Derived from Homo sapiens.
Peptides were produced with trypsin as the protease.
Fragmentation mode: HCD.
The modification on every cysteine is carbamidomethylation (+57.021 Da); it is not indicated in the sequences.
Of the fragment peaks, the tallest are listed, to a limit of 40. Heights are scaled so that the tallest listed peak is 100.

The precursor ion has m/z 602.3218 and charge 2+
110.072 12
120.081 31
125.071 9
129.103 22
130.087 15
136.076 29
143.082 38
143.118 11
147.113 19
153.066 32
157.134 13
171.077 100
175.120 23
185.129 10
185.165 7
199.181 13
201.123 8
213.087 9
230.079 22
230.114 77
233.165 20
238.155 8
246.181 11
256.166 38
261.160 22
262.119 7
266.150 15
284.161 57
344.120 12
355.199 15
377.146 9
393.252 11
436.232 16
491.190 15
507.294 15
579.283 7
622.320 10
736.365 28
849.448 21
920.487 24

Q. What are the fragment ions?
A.
ion	m/z
Imm-F	120.081
y(1)-H2O	129.103
y(1)-NH3	130.087
a(2)	143.082
y(1)	147.113
b(2)-H2O	153.066
int(IA-CO)	157.134
b(2)	171.077
int(IA)	185.129
int(ND)	230.079
y(2)	246.181
a(3)	256.166
int(NF)	262.119
b(3)-H2O	266.150
b(3)	284.161
int(NDN)	344.120
b(4)	355.199
int(DNF)	377.146
y(3)	393.252
int(NDNF)	491.190
y(4)	507.294
y(5)	622.320
y(6)	736.365
y(7)	849.448
y(8)	920.487

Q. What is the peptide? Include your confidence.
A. [Acetyl]-AGIALNDNFVK, 99%

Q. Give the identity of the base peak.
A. The signal at m/z 171.077 corresponds to b(2), namely the first 2 residues (AG), charge 1+.

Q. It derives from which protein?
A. Glyceraldehyde-3-phosphate dehydrogenase, testis-specific (GAPDHS, O14556), residues 371 to 381.